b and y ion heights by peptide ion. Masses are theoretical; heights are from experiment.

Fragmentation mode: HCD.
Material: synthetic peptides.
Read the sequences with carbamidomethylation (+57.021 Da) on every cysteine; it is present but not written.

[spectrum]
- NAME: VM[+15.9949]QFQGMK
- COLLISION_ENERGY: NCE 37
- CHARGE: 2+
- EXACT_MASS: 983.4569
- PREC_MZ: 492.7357
Product m/z | RelativeIntensity | Ion
147.113 | 820 | y1
247.111 | 556 | b2
278.153 | 307 | y2
335.175 | 999 | y3
375.170 | 144 | b3
443.202 | 177 | y7 2+
463.233 | 546 | y4
522.238 | 30 | b4
610.302 | 977 | y5
707.318 | 18 | b6
738.360 | 669 | y6
885.396 | 289 | y7

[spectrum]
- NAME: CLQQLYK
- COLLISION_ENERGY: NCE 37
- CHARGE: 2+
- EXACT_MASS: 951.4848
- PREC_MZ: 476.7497
Product m/z | RelativeIntensity | Ion
147.113 | 999 | y1
310.176 | 741 | y2
423.260 | 291 | y3
551.319 | 167 | y4

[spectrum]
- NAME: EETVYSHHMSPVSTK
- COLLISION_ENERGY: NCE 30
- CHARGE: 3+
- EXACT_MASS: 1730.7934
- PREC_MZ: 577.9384
Product m/z | RelativeIntensity | Ion
147.113 | 137 | y1
248.160 | 83 | y2
259.092 | 126 | b2
335.193 | 145 | y3
360.140 | 19 | b3
443.726 | 122 | y8 2+
512.256 | 209 | y9 2+
531.314 | 124 | y5
555.772 | 300 | y10 2+
618.346 | 145 | y6
637.303 | 999 | y11 2+
686.838 | 234 | y12 2+
737.361 | 436 | y13 2+
749.386 | 163 | y7
801.883 | 49 | y14 2+
886.445 | 189 | y8